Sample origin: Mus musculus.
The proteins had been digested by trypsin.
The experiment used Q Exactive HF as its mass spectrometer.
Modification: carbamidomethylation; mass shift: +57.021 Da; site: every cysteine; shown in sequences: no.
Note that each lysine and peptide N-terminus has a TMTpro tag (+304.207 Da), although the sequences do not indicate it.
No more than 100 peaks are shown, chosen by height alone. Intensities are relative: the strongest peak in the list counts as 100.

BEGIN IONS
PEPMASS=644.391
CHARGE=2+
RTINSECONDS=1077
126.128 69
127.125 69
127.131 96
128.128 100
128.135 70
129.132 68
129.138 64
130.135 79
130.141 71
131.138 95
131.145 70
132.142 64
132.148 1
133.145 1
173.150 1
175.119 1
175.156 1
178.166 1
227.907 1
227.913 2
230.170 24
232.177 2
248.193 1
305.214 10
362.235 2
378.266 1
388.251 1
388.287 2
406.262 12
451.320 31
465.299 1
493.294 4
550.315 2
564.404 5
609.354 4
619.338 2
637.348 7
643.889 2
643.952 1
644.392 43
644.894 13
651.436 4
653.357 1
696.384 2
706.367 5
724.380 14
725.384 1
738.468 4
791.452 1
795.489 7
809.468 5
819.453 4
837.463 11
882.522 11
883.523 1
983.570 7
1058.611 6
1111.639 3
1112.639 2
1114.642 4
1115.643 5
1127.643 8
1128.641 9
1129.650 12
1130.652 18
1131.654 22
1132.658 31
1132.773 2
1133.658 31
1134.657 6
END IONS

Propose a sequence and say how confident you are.
TSGSSIK (0.99)

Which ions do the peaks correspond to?
126.128 reporter ion; 127.125 reporter ion; 127.131 reporter ion; 128.128 reporter ion; 128.135 reporter ion; 129.132 reporter ion; 129.138 reporter ion; 130.135 reporter ion; 130.141 reporter ion; 131.138 reporter ion; 131.145 reporter ion; 132.142 reporter ion; 132.148 reporter ion; 133.145 reporter ion; 305.214 cleaved tag; 378.266 a1; 406.262 b1; 451.320 y1; 465.299 a2; 493.294 b2; 550.315 b3; 564.404 y2; 609.354 a4; 619.338 b4-18; 637.348 b4; 644.392 p^2; 644.894 p^2 13C; 651.436 y3; 696.384 a5; 706.367 b5-18; 724.380 b5; 725.384 b5 13C; 738.468 y4; 795.489 y5; 809.468 a6; 819.453 b6-18; 837.463 b6; 882.522 y6; 883.523 y6 13C

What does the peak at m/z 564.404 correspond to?
The peak at m/z 564.404 comes from y2, that is, the last 2 residues (IK), charge 1+.